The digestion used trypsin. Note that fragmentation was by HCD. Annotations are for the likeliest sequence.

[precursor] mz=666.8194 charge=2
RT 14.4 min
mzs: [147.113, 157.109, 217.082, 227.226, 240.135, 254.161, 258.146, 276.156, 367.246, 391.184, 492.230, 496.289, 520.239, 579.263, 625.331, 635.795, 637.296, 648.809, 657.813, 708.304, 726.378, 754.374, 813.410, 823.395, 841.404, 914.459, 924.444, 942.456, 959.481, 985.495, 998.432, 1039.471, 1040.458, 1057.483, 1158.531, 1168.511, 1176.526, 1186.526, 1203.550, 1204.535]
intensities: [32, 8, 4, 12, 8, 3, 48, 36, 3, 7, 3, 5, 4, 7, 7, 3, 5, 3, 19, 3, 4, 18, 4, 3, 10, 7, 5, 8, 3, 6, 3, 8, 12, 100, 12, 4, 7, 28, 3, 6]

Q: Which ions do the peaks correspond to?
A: 147.113 y1+ | 276.156 y2+ | 391.184 y3+ | 492.230 y4+ | 579.263 y5+ | 708.304 y6+ | 1176.526 y10+ | 254.161 b2+ | 367.246 b3+ | 496.289 b4+ | 625.331 b5+ | 754.374 b6+ | 841.404 b7+ | 942.456 b8+ | 1057.483 b9+ | 1186.526 b10+ | 258.146 y2-H2O+ | 823.395 b7-H2O+ | 924.444 b8-H2O+ | 1039.471 b9-H2O+ | 1040.458 b9-NH3+ | 520.239 b9-H2O++ | 1168.511 b10-H2O+ | 726.378 a6+ | 813.410 a7+ | 914.459 a8+ | 1158.531 a10+ | 657.813 p-H2O++ | 217.082 int(ES)

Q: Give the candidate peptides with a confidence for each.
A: RPIEEESTDEK 99%